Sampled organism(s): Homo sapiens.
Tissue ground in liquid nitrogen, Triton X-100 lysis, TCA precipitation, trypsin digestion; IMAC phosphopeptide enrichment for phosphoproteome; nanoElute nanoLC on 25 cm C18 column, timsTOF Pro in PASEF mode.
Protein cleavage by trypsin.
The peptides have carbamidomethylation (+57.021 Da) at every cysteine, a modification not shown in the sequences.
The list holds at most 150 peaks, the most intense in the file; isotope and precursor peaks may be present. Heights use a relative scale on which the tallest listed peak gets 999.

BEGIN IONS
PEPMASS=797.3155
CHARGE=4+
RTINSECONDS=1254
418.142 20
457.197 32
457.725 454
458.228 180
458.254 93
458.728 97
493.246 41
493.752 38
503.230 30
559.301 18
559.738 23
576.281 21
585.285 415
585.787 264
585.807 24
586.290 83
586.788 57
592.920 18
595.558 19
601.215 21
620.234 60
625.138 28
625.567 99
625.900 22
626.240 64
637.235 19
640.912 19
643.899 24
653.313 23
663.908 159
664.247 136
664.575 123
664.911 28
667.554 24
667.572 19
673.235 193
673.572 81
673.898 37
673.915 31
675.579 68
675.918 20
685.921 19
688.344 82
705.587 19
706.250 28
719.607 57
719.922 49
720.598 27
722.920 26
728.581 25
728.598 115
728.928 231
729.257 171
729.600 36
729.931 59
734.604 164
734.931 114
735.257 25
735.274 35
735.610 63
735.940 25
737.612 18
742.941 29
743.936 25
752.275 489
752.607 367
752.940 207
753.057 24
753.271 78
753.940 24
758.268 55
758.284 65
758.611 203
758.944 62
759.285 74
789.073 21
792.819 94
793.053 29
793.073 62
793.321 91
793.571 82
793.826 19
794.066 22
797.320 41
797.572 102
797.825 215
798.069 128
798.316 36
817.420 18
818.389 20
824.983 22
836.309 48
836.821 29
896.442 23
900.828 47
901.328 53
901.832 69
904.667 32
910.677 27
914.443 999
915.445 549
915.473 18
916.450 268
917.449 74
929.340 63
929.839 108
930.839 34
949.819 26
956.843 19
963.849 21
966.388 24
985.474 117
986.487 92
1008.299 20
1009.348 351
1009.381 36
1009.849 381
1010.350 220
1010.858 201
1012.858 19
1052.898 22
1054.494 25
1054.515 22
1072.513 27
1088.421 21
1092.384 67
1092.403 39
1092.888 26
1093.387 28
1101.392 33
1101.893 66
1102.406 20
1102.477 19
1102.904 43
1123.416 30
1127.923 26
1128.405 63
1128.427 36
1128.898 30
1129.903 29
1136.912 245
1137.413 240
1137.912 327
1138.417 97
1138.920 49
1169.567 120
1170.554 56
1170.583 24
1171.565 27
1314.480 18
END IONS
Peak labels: [(458.254, "y4"), (559.301, "y5 +T"), (688.344, "y6 +E"), (914.443, "y8 +PE"), (457.725, "y8(2+)"), (985.474, "y9 +A"), (493.246, "y9(2+)"), (1072.513, "y10 +S"), (1169.567, "y11 +P"), (585.285, "y11(2+)"), (1092.403, "y20(2+)"), (559.738, "b9(2+)"), (836.309, "b14(2+)"), (900.828, "b15(2+) +E"), (929.340, "b16(2+) +G"), (1009.348, "b17(2+) +C"), (673.235, "b17(3+)"), (705.587, "b18(3+) +P"), (1101.392, "b19(2+) +S"), (734.604, "b19(3+)"), (1136.912, "b20(2+) +A"), (758.284, "b20(3+)"), (1314.480, "b23(2+) +PEE"), (896.442, "y8-H2O"), (1054.515, "y10-H2O"), (576.281, "y11-H2O(2+)"), (1092.384, "b19-H2O(2+)"), (1127.923, "b20-H2O(2+)"), (1128.405, "b20-NH3(2+)"), (792.819, "precursor-H2O(4+)"), (793.073, "precursor-NH3(4+)"), (797.320, "precursor(4+)"), (653.313, "internal-PEETPV"), (458.228, "y8(2+) 13C"), (458.728, "y8(2+) 13C2"), (493.752, "y9(2+) 13C"), (585.787, "y11(2+) 13C"), (586.290, "y11(2+) 13C2"), (586.788, "y11(2+) 13C3"), (673.572, "b17(3+) 13C"), (793.321, "precursor-NH3(4+) 13C"), (793.571, "precursor-NH3(4+) 13C2"), (793.826, "precursor-NH3(4+) 13C3"), (797.572, "precursor(4+) 13C"), (797.825, "precursor(4+) 13C2"), (798.069, "precursor(4+) 13C3"), (901.328, "b15(2+) 13C"), (901.832, "b15(2+) 13C2"), (915.445, "y8 13C"), (916.450, "y8 13C2"), (917.449, "y8 13C3"), (929.839, "b16(2+) 13C"), (1009.849, "b17(2+) 13C"), (1010.350, "b17(2+) 13C2"), (1010.858, "b17(2+) 13C3"), (1092.888, "b19-H2O(2+) 13C"), (1093.387, "b19-H2O(2+) 13C2"), (1101.893, "b19(2+) 13C"), (1128.427, "b20-H2O(2+) 13C"), (1128.898, "b20-NH3(2+) 13C"), (1137.413, "b20(2+) 13C"), (1137.912, "b20(2+) 13C2"), (1138.417, "b20(2+) 13C3")]
Best candidate: MDKHEPHQDS(+79.97)GEEAEGCPSAPEETPVDK - fairly high, 90%
Formula: C126H193N36O55PS2 | Monoisotopic mass: 3185.2591 Da | Error: -8.2 ppm | Protein match: Calmin (CLMN, Q96JQ2) | Species: Homo sapiens | Precursor neutral mass: 3185.233 Da | Order taken from the database: M1-Q8, S10-A14, P21-E22, P25-K28